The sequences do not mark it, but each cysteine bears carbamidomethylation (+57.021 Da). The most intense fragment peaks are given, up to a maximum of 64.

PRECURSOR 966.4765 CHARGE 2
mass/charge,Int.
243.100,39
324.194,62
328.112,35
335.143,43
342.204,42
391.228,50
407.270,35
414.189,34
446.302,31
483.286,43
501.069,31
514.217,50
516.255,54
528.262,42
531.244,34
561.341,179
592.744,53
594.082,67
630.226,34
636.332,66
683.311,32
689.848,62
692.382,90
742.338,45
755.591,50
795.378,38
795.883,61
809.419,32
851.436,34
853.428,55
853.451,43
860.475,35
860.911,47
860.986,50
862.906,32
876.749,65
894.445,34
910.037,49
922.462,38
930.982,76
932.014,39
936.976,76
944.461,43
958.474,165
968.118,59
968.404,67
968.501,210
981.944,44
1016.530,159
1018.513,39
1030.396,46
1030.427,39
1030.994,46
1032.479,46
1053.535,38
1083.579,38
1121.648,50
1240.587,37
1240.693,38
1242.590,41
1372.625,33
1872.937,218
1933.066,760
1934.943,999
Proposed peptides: {"IVEPDETARNDMPGFIK": 0.90}
Modified residues: none
Formula: C84H134N22O28S
Calculated monoisotopic mass: 1930.9459 Da
Error: -3.8 ppm
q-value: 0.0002
Protein: Bifunctional protein PutA (putA, A0A0H3C5Q1)
Protein positions: 128-144
Species: Caulobacter vibrioides
Neutral mass: 1930.938 Da
Residues the ladder does not order: I1-E3, P4-D5, E6-D11, P13-G14, F15-K17
Assignments:
407.270 y3
561.341 y5
692.382 y6
689.848 y12^2
795.883 y14^2
342.204 b3
1240.587 b11
324.194 b3-H2O

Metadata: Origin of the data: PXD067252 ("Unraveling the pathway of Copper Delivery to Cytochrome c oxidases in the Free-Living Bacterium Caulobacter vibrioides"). Origin (species): Caulobacter vibrioides NA1000. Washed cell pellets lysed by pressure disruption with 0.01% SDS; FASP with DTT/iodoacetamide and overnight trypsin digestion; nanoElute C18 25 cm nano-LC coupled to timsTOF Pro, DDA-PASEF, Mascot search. The digesting enzyme was trypsin. The instrument was timsTOF Pro.